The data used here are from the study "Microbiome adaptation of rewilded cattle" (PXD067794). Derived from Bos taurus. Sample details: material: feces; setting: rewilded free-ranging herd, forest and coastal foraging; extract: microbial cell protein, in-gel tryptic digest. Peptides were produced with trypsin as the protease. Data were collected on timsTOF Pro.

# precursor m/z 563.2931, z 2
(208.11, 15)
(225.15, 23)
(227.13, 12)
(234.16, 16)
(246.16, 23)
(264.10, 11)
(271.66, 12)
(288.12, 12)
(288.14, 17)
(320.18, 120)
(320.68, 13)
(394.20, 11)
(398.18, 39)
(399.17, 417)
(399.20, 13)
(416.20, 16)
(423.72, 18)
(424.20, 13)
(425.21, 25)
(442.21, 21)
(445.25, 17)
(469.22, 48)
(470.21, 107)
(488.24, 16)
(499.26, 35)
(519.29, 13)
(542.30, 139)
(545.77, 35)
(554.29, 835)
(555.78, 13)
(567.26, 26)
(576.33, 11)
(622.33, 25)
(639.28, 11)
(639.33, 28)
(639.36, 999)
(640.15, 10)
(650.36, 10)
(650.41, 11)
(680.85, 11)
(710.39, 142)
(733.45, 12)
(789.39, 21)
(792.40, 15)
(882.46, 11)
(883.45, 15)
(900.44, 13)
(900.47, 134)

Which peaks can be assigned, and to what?
445.25 = y4, 542.30 = y5 +P, 639.36 = y6 +P, 320.18 = y6(2+), 710.39 = y7 +A, 900.47 = y8 +W[+3.9949], 499.26 = y9(2+) +P, 622.33 = y6-NH3, 208.11 = b2-H2O, 398.18 = b3-H2O, 399.17 = b3-NH3, 469.22 = b4-H2O, 470.21 = b4-NH3, 567.26 = b5-NH3, 554.29 = prec-H2O(2+)

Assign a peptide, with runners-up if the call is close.
1) QPW[+3.9949]APPQAAR - good

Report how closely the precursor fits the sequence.
By calculation the m/z is 563.2936, which means an error of -0.9 ppm.